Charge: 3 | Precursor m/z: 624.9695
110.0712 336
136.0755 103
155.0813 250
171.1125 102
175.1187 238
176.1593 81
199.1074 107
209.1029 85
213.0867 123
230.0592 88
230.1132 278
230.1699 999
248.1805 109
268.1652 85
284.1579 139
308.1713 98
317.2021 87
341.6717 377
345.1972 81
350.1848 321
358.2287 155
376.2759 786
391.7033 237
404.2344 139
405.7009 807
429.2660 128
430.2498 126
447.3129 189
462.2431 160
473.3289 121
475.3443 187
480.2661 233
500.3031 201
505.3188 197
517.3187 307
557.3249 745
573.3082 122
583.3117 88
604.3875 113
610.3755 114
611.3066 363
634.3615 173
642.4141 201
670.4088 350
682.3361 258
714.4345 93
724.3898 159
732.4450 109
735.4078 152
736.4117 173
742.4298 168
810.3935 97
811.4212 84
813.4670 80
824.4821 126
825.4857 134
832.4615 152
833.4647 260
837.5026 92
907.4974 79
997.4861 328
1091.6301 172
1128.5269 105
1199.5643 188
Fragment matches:
m/z 230.1132: y2 +PN
m/z 317.2021: b1 +[+229.1629]-S
m/z 480.2661: b2 +Y
m/z 611.3066: b3 +M
m/z 724.3898: b4 +I
m/z 811.4212: b5 +S
m/z 997.4861: b7 +AD
m/z 1128.5269: b8 +M
m/z 1199.5643: b9 +A
m/z 213.0867: y2-NH3
m/z 583.3117: a3
m/z 110.0712: H immonium
m/z 136.0755: Y immonium
m/z 230.1699: cleaved tag
Plausible peptides:
#1 [+229.1629]-SYMISADMAHAVHPN, probability 0.99
Theoretical neutral mass: 1871.8861 Da; Mass error: +0.3 ppm; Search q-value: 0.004; Measured neutral mass: 1871.887 Da; Termini: one end was not made by the enzyme; Order taken from the database: A6-D7, H10-H13, P14-N15

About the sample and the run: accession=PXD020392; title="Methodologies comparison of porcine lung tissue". The sample under study is from Sus scrofa domesticus. The sample: material: lung tissue; tmt mix: control and hydrogen sulfide inhalation lung samples; fraction: fraction 4. The peptides come from proteins digested with trypsin. Which instrument and fragmentation? Orbitrap Fusion Lumos and HCD.